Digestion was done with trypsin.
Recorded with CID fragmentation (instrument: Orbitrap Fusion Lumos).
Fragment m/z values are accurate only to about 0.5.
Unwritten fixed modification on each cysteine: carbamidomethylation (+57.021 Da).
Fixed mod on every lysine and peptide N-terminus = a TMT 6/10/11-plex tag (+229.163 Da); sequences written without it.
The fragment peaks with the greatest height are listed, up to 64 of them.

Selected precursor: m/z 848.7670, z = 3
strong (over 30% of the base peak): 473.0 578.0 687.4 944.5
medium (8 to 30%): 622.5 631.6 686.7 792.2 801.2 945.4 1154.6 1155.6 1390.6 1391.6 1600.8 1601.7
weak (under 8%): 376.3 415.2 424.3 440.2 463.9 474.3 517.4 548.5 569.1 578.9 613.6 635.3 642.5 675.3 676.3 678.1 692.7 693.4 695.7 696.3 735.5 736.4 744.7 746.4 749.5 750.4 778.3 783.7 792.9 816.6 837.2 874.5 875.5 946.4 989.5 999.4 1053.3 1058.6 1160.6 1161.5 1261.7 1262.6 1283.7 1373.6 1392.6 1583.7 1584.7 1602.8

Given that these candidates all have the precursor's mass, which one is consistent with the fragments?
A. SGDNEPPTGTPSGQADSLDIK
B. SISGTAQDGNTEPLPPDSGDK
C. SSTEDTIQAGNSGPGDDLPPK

B fits best. For the b and y ions, the match counts are 3 for A, 23 for B and 3 for C.

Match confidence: confident
Matched peaks:
376.3	y1
548.5	y3
635.3	y4
750.4	y5
424.3	y6²⁺
944.5	y7
473.0	y7²⁺
1154.6	y9
578.0	y9²⁺
1283.7	y10
642.5	y10²⁺
778.3	y13²⁺
517.4	b3
675.3	b5
746.4	b6
874.5	b7
989.5	b8
1160.6	b10
1261.7	b11
631.6	b11²⁺
1390.6	b12
696.3	b12²⁺
1600.8	b14
801.2	b14²⁺
999.4	b18²⁺
622.5	b11-H2O²⁺
686.7	b12-H2O²⁺
735.5	b13-H2O²⁺
792.2	b14-H2O²⁺
945.4	y7 isotope
1262.6	b11 isotope